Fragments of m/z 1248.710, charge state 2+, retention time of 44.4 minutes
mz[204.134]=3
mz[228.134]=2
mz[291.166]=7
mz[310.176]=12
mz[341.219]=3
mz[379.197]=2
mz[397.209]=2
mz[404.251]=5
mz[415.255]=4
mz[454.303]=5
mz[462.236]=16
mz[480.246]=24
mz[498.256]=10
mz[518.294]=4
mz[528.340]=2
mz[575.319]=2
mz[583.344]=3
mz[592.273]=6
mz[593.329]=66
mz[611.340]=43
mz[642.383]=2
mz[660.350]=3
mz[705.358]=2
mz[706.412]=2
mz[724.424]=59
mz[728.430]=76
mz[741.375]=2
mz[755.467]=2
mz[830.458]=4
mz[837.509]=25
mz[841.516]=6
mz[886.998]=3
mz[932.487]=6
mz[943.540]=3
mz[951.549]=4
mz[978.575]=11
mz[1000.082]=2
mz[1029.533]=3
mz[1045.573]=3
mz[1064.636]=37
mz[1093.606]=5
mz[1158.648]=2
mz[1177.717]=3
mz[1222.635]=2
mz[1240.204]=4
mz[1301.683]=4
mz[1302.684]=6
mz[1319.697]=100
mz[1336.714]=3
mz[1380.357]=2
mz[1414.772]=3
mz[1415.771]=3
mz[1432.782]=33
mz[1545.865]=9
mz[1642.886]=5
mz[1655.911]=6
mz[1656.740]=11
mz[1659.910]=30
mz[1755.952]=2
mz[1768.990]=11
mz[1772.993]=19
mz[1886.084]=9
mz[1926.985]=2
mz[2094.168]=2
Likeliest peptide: [Gln->pyro-Glu]-QVVSTLLINIIPEDHIPLNLSGK (99%)
Modified residues: cyclisation to pyroglutamate on the N-terminus
Theoretical neutral mass: 2495.3999 Da
Intensity explained: 91%
Backbone bonds with an ion: 18 of 22
Protein: DNA-directed RNA polymerase I subunit RPA1 (POLR1A, O95602)
Residues: 686-708
Species: Homo sapiens
Neutral mass: 2495.405 Da
Order not fixed by the main ion series: Q1-V3, P17-L18, G22-K23
Identified fragments:
y12 1319.697
y7 728.430
b6-H2O 593.329
b7 724.424
b6 611.340
b10 1064.636
y13 1432.782
y15 1659.910
b8 837.509
b5-H2O 480.246
y16 1772.993
b3 310.176
y9 978.575
b16 1768.990
b5 498.256
y14 1545.865
y17 1886.084
y3 291.166
b15 1655.911
int(PEDHI) 592.273
y8 841.516
y10 1093.606
y4 404.251
y15-NH3 1642.886
int(LLIN) 454.303
y15++ 830.458
y5 518.294
int(STLL) 415.255
b9 951.549
y12-H2O 1301.683
precursor-NH3++ 1240.204
y16++ 886.998
int(LIN) 341.219
b11 1177.717
a6 583.344
y13-H2O isotope 1415.771
y17++ 943.540
y2 204.134
y13-H2O 1414.772
y12++ 660.350
b4-H2O 379.197
y11 1222.635
int(IN) 228.134
b7-H2O 706.412
y18++ 1000.082
b4 397.209
y16-NH3 1755.952

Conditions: The sample under study is from Homo sapiens. Digestion of the proteins employed trypsin. The method of fragmentation was HCD.